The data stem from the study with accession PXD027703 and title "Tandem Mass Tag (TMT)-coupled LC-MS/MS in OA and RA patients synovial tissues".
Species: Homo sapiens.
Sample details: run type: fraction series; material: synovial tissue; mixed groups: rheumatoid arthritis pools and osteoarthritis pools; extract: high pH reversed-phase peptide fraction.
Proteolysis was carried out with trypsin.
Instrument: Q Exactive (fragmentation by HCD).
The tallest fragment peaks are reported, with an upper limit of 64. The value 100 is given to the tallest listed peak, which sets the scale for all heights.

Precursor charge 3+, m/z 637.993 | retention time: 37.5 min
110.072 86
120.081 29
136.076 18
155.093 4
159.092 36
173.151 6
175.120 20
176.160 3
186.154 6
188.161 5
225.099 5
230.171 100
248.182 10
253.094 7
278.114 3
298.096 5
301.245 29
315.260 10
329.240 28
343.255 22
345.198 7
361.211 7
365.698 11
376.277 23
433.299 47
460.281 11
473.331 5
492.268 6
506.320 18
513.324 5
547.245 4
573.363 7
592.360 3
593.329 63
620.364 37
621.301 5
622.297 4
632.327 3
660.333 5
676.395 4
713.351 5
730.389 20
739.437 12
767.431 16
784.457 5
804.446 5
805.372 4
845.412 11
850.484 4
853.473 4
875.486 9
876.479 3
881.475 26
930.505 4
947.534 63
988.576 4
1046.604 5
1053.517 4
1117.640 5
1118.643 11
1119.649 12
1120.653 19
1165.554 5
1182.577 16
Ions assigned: 110.072 immonium H | 120.081 immonium F | 136.076 immonium Y | 159.092 immonium W | 225.099 int DH-CO | 230.171 cleaved tag | 253.094 int DH | 278.114 int YN | 298.096 int HC[Carbamidomethyl] | 315.260 a1 | 343.255 b1 | 365.698 y4^2 | 376.277 y1 | 433.299 y2 | 506.320 b2 | 593.329 y3 | 620.364 b3 | 730.389 y4 | 739.437 a4 | 767.431 b4 | 845.412 y5 | 881.475 b5 | 1165.554 b7-NH3 | 1182.577 b7
Best hit: [TMT6plex]-LYNFNWDHC[Carbamidomethyl]GK[TMT6plex]
Confidence in the match: 0.99
Formula: C82[13C]8H128N20[15N]2O22S | Monoisotopic mass: 1910.9503 Da | Intensity explained: 64% | Backbone bonds with an ion: 10 of 10 | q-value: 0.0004 | Precursor neutral mass: 1910.957 Da